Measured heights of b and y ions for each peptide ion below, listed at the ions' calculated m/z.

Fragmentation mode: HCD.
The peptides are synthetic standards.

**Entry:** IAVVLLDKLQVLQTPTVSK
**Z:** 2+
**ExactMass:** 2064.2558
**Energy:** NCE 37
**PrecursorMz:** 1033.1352
│ MZ │ Intensity │ label │
│ 147.1128 │ 10 │ y1 │
│ 185.1284 │ 74 │ b2 │
│ 234.1448 │ 31 │ y2 │
│ 284.1969 │ 100 │ b3 │
│ 333.2133 │ 16 │ y3 │
│ 383.2653 │ 70 │ b4 │
│ 434.2609 │ 10 │ y4 │
│ 496.3493 │ 29 │ b5 │
│ 531.3137 │ 72 │ y5 │
│ 609.4334 │ 9 │ b6 │
│ 632.3614 │ 25 │ y6 │
│ 760.4199 │ 9 │ y7 │
│ 873.5040 │ 19 │ y8 │
│ 965.6394 │ 17 │ b9 │
│ 972.5724 │ 14 │ y9 │
│ 1093.6980 │ 10 │ b10 │
│ 1213.7151 │ 10 │ y11 │

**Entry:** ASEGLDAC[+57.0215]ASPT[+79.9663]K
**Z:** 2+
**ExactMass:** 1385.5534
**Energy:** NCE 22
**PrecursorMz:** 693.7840
│ MZ │ Intensity │ label │
│ 147.1128 │ 9 │ y1 │
│ 159.0764 │ 17 │ b2 │
│ 288.1190 │ 13 │ b3 │
│ 345.1405 │ 10 │ b4 │
│ 425.1796 │ 30 │ y3 │
│ 458.2245 │ 32 │ b5 │
│ 512.2116 │ 31 │ y4 │
│ 573.2515 │ 22 │ b6 │
│ 583.2487 │ 15 │ y5 │
│ 614.7494 │ 68 │ y11++ │
│ 658.2654 │ 21 │ y12++ │
│ 743.2794 │ 31 │ y6 │
│ 804.3193 │ 10 │ b8 │
│ 814.3165 │ 35 │ y7 │
│ 875.3564 │ 12 │ b9 │
│ 929.3434 │ 100 │ y8 │
│ 962.3884 │ 21 │ b10 │
│ 1042.4275 │ 27 │ y9 │
│ 1099.4490 │ 66 │ y10 │
│ 1228.4916 │ 13 │ y11 │

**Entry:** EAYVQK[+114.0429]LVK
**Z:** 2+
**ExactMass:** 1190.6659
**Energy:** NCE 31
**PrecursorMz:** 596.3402
│ MZ │ Intensity │ label │
│ 147.1128 │ 37 │ y1 │
│ 201.0870 │ 32 │ b2 │
│ 246.1812 │ 23 │ y2 │
│ 359.2653 │ 14 │ y3 │
│ 364.1503 │ 22 │ b3 │
│ 414.7687 │ 11 │ y6++ │
│ 417.2112 │ 17 │ b6++ │
│ 463.2187 │ 4 │ b4 │
│ 496.3004 │ 19 │ y7++ │
│ 531.8190 │ 3 │ y8++ │
│ 601.4032 │ 43 │ y4 │
│ 729.4617 │ 100 │ y5 │
│ 828.5302 │ 74 │ y6 │
│ 833.4152 │ 2 │ b6 │
│ 946.4993 │ 2 │ b7 │
│ 991.5935 │ 46 │ y7 │
│ 1045.5676 │ 2 │ b8 │
│ 1062.6306 │ 5 │ y8 │

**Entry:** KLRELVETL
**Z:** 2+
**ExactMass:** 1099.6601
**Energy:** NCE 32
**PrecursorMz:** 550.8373
│ MZ │ Intensity │ label │
│ 132.1019 │ 44 │ y1 │
│ 233.1496 │ 87 │ y2 │
│ 264.1686 │ 1 │ b4++ │
│ 320.7107 │ 8 │ b5++ │
│ 370.2449 │ 27 │ b6++ │
│ 398.2874 │ 5 │ b3 │
│ 434.7662 │ 48 │ b7++ │
│ 485.2900 │ 55 │ b8++ │
│ 527.3300 │ 8 │ b4 │
│ 640.4141 │ 25 │ b5 │
│ 739.4825 │ 57 │ b6 │
│ 859.4883 │ 8 │ y7 │
│ 868.5251 │ 100 │ b7 │
│ 969.5728 │ 14 │ b8 │
│ 972.5724 │ 10 │ y8 │

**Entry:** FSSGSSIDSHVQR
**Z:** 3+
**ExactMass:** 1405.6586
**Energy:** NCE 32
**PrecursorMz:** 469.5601
│ MZ │ Intensity │ label │
│ 175.1190 │ 18 │ y1 │
│ 235.1077 │ 25 │ b2 │
│ 270.1561 │ 7 │ y4++ │
│ 303.1775 │ 28 │ y2 │
│ 313.6721 │ 19 │ y5++ │
│ 371.1855 │ 13 │ y6++ │
│ 402.2459 │ 30 │ y3 │
│ 427.7276 │ 17 │ y7++ │
│ 466.1932 │ 1 │ b5 │
│ 471.2436 │ 22 │ y8++ │
│ 514.7596 │ 23 │ y9++ │
│ 539.3049 │ 22 │ y4 │
│ 543.2703 │ 26 │ y10++ │
│ 586.7864 │ 31 │ y11++ │
│ 626.3369 │ 55 │ y5 │
│ 630.3024 │ 18 │ y12++ │
│ 741.3638 │ 100 │ y6 │
│ 854.4479 │ 28 │ y7 │
│ 941.4799 │ 24 │ y8 │
│ 1028.5120 │ 7 │ y9 │
│ 1085.5334 │ 8 │ y10 │

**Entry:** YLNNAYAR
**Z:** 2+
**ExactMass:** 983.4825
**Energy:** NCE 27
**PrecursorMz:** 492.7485
│ MZ │ Intensity │ label │
│ 175.1190 │ 4 │ y1 │
│ 246.1561 │ 5 │ y2 │
│ 277.1547 │ 19 │ b2 │
│ 354.6748 │ 2 │ y6++ │
│ 391.1976 │ 3 │ b3 │
│ 409.2194 │ 12 │ y3 │
│ 411.2169 │ 3 │ y7++ │
│ 480.2565 │ 11 │ y4 │
│ 576.2776 │ 2 │ b5 │
│ 594.2994 │ 18 │ y5 │
│ 708.3423 │ 100 │ y6 │
│ 821.4265 │ 14 │ y7 │

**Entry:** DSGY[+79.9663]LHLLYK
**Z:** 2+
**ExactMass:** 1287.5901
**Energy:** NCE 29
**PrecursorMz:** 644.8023
│ MZ │ Intensity │ label │
│ 147.1128 │ 100 │ y1 │
│ 203.0663 │ 10 │ b2 │
│ 310.1761 │ 59 │ y2 │
│ 423.2602 │ 31 │ y3 │
│ 503.1174 │ 28 │ b4 │
│ 536.3442 │ 28 │ y4 │
│ 543.7728 │ 92 │ y8++ │
│ 587.2888 │ 64 │ y9++ │
│ 673.4032 │ 16 │ y5 │
│ 753.2604 │ 15 │ b6 │
│ 786.4872 │ 36 │ y6 │
│ 866.3444 │ 33 │ b7 │
│ 979.4285 │ 40 │ b8 │
│ 1086.5383 │ 53 │ y8 │

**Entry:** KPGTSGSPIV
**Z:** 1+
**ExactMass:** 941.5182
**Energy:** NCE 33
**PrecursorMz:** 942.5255
│ MZ │ Intensity │ label │
│ 226.1550 │ 15 │ b2 │
│ 283.1765 │ 6 │ b3 │
│ 328.2231 │ 47 │ y3 │
│ 384.2242 │ 12 │ b4 │
│ 471.2562 │ 14 │ b5 │
│ 528.2776 │ 19 │ b6 │
│ 615.3097 │ 100 │ b7 │
│ 712.3624 │ 7 │ b8 │
│ 717.3777 │ 9 │ y8 │
│ 814.4305 │ 45 │ y9 │
│ 825.4465 │ 43 │ b9 │

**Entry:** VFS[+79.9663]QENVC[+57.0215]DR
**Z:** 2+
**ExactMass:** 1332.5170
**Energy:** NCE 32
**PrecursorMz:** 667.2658
│ MZ │ Intensity │ label │
│ 175.1190 │ 52 │ y1 │
│ 247.1441 │ 21 │ b2 │
│ 290.1459 │ 12 │ y2 │
│ 450.1765 │ 70 │ y3 │
│ 549.2449 │ 41 │ y4 │
│ 663.2879 │ 100 │ y5 │
│ 792.3305 │ 85 │ y6 │
│ 920.3890 │ 28 │ y7 │
│ 1087.3875 │ 21 │ y8 │